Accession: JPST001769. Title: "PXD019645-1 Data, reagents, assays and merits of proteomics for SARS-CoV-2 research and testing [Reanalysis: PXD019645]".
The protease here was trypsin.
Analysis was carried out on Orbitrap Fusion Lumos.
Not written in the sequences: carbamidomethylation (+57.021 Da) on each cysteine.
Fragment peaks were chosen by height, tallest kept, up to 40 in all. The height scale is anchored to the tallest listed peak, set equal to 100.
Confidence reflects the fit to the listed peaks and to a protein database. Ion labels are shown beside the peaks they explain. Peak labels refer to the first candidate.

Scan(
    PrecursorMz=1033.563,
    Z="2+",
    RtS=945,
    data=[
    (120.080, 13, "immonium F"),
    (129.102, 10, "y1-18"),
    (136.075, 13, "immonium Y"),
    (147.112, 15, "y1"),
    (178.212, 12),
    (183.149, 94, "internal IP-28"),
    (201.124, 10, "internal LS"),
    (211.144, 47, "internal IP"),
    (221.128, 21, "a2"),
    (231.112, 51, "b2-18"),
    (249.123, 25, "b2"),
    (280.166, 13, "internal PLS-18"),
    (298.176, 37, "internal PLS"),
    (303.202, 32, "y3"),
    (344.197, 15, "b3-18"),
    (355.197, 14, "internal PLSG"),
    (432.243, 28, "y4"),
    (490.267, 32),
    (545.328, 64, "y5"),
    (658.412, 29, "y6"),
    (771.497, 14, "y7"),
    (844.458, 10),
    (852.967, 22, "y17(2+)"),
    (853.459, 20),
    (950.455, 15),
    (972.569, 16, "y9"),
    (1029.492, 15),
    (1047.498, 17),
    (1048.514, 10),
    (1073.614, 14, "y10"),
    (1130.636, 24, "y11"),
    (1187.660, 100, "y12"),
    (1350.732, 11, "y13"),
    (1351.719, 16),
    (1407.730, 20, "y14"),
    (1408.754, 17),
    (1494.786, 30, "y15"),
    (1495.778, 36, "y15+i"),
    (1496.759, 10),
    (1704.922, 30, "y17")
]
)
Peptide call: FTIPLSGYGGTSNLILEGVK, probability 0.99
PTMs: none; Theoretical neutral mass: 2065.1096 Da; Backbone bonds with an ion: 15 of 19; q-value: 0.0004